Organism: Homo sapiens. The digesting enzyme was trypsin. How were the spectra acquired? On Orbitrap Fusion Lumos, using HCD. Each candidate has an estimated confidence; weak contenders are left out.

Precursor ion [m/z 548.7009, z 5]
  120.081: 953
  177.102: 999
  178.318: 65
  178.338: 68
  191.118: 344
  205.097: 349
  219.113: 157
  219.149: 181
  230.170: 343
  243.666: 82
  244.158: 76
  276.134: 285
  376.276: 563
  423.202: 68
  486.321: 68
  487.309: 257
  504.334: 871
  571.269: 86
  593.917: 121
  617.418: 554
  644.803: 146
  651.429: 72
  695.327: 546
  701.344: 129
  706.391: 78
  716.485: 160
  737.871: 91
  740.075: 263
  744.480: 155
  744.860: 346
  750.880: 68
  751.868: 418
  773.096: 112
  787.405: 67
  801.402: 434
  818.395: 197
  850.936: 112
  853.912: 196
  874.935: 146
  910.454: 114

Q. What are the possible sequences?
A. GFAFVTFDDHDSVDK(tmt)IVIQK(tmt)
Confidence: near certain

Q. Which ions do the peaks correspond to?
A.
immonium F 120.081
a2 177.102
int(FA-CO) 191.118
b2 205.097
int(FA) 219.113
cleaved tag 230.170
y2-NH3^2+ 244.158
b3 276.134
y1 376.276
b4 423.202
y2-H2O 486.321
y2-NH3 487.309
y2 504.334
y6^2+ 593.917
y3 617.418
y7^2+ 651.429
y14^3+ 706.391
y4 716.485
y15^3+ 740.075
y9^2+ 744.480
y16^3+ 773.096

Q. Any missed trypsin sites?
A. The chain stayed uncut after K15, which makes 1.

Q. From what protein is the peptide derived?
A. Heterogeneous nuclear ribonucleoprotein A1 (HNRNPA1, P09651), residues 147 to 166 (other genes whose proteins hold it: 2).

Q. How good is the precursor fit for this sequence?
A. The theoretical m/z is 548.7010, which gives an error of -0.1 ppm.

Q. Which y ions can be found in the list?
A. y1, y2, y3, y4, y6, y7, y9, y14, y15 and y16.